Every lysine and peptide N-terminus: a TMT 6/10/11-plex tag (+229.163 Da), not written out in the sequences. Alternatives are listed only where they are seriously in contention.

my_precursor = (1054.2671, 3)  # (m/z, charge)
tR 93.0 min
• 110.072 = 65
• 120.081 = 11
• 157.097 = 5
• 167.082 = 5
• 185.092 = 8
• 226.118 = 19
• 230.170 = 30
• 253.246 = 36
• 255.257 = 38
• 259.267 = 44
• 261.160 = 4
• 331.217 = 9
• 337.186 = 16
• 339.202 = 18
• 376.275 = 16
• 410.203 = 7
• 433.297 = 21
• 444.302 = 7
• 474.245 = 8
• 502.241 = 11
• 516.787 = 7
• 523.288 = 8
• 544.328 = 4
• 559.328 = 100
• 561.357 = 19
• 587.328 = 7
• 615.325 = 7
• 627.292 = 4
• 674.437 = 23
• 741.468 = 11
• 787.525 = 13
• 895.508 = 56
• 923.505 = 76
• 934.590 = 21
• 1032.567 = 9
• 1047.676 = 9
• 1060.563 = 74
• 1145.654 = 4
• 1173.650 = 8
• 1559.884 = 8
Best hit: TIDPN[-17.0265]GLHLPSFSPSPQLIFIIQGK
Match confidence: 70%
Lower-ranked matches: something else - 30%
Measured neutral mass: 3159.779 Da
Fragment assignments: [(559.33, "b3"), (923.51, "b7"), (1060.56, "b8"), (110.07, "imm H"), (895.51, "a7"), (230.17, "cleaved tag"), (674.44, "y4"), (433.30, "y2"), (934.59, "y6"), (226.12, "internal PQ"), (561.36, "y3"), (339.20, "internal PQL"), (376.28, "y1"), (787.53, "y5"), (120.08, "imm F"), (502.24, "internal PN[-17.0265]GLH"), (1047.68, "y7"), (1032.57, "a8"), (331.22, "b1"), (185.09, "internal PS"), (1173.65, "b9"), (523.29, "internal PSPQL"), (615.33, "internal PN[-17.0265]GLHL"), (444.30, "b2"), (587.33, "b9²⁺"), (410.20, "internal PSPQ"), (167.08, "internal PS-H2O"), (157.10, "internal PS-CO"), (261.16, "internal IF"), (544.33, "y3-NH3"), (1145.65, "a9")]

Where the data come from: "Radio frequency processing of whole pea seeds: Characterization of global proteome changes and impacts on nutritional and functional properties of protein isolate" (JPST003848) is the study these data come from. The sample was sourced from Lathyrus oleraceus subsp. oleraceus. Proteolysis: trypsin. Instrument: Q Exactive.